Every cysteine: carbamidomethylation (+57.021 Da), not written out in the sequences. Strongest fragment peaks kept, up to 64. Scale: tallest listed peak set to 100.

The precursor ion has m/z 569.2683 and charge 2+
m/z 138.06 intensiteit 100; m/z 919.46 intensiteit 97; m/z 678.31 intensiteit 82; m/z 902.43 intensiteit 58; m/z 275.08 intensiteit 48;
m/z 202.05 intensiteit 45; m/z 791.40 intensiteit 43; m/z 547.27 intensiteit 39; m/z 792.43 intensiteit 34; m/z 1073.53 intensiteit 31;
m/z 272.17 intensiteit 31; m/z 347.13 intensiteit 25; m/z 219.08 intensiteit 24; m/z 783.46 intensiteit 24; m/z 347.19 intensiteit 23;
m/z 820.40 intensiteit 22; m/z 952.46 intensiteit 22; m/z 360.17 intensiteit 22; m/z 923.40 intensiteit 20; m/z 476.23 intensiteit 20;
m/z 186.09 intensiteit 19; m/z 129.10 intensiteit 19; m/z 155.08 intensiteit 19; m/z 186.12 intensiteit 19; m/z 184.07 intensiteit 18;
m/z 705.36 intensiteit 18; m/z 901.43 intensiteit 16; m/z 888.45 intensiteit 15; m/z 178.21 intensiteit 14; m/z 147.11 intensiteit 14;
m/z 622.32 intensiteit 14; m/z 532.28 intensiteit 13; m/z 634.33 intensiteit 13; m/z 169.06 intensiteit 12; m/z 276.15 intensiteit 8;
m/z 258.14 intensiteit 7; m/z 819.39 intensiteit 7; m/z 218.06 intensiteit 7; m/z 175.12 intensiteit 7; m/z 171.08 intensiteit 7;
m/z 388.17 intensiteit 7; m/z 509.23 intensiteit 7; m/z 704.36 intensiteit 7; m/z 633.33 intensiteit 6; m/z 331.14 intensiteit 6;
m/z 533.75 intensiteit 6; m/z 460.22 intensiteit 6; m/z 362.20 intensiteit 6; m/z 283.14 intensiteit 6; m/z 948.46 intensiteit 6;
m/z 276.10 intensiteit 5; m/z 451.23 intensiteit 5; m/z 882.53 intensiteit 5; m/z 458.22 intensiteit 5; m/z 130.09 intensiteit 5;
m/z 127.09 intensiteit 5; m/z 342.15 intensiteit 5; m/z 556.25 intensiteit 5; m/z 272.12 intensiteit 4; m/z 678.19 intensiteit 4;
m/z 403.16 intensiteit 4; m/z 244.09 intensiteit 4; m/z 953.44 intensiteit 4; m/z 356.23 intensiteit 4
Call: AM[Oxidation]QLMAEAEK [very high]
Mods: oxidation on M2
Monoisotopic mass: 1136.5206 Da
Error: +1.3 ppm
Explained intensity: 44%
Order taken from the database: none
Peak annotations:
m/z 138.06 intensiteit 100 unassigned; m/z 919.46 intensiteit 97 y8; m/z 678.31 intensiteit 82 y6; m/z 902.43 intensiteit 58 y8-NH3; m/z 275.08 intensiteit 48 unassigned;
m/z 202.05 intensiteit 45 unassigned; m/z 791.40 intensiteit 43 y7; m/z 547.27 intensiteit 39 y5; m/z 792.43 intensiteit 34 unassigned; m/z 1073.53 intensiteit 31 unassigned;
m/z 272.17 intensiteit 31 unassigned; m/z 347.13 intensiteit 25 b3; m/z 219.08 intensiteit 24 b2; m/z 783.46 intensiteit 24 unassigned; m/z 347.19 intensiteit 23 y3;
m/z 820.40 intensiteit 22 unassigned; m/z 952.46 intensiteit 22 unassigned; m/z 360.17 intensiteit 22 unassigned; m/z 923.40 intensiteit 20 unassigned; m/z 476.23 intensiteit 20 y4;
m/z 186.09 intensiteit 19 unassigned; m/z 129.10 intensiteit 19 y1-H2O; m/z 155.08 intensiteit 19 b2-CH4SO; m/z 186.12 intensiteit 19 unassigned; m/z 184.07 intensiteit 18 unassigned;
m/z 705.36 intensiteit 18 unassigned; m/z 901.43 intensiteit 16 unassigned; m/z 888.45 intensiteit 15 unassigned; m/z 178.21 intensiteit 14 unassigned; m/z 147.11 intensiteit 14 y1;
m/z 622.32 intensiteit 14 unassigned; m/z 532.28 intensiteit 13 unassigned; m/z 634.33 intensiteit 13 unassigned; m/z 169.06 intensiteit 12 unassigned; m/z 276.15 intensiteit 8 y2;
m/z 258.14 intensiteit 7 y2-H2O; m/z 819.39 intensiteit 7 unassigned; m/z 218.06 intensiteit 7 unassigned; m/z 175.12 intensiteit 7 unassigned; m/z 171.08 intensiteit 7 unassigned;
m/z 388.17 intensiteit 7 unassigned; m/z 509.23 intensiteit 7 unassigned; m/z 704.36 intensiteit 7 unassigned; m/z 633.33 intensiteit 6 unassigned; m/z 331.14 intensiteit 6 y6-NH3++;
m/z 533.75 intensiteit 6 y9++; m/z 460.22 intensiteit 6 b4; m/z 362.20 intensiteit 6 unassigned; m/z 283.14 intensiteit 6 b3-CH4SO; m/z 948.46 intensiteit 6 unassigned;
m/z 276.10 intensiteit 5 unassigned; m/z 451.23 intensiteit 5 y8-H2O++; m/z 882.53 intensiteit 5 unassigned; m/z 458.22 intensiteit 5 y4-H2O; m/z 130.09 intensiteit 5 y1-NH3;
m/z 127.09 intensiteit 5 unassigned; m/z 342.15 intensiteit 5 unassigned; m/z 556.25 intensiteit 5 unassigned; m/z 272.12 intensiteit 4 internal-AEA; m/z 678.19 intensiteit 4 unassigned;
m/z 403.16 intensiteit 4 internal-MAEA; m/z 244.09 intensiteit 4 unassigned; m/z 953.44 intensiteit 4 unassigned; m/z 356.23 intensiteit 4 unassigned

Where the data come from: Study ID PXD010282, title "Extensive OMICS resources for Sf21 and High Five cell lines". The study's record names Spodoptera frugiperda and Trichoplusia ni. Sample details: strain: High Five; material: cells; extract: tryptic peptides, high pH reversed-phase prefractionated; method: MaxQuant Andromeda peak list, HCD FTMS. Enzyme: trypsin. Where isotope peaks gave a fragment's charge, it was converted to its singly charged m/z.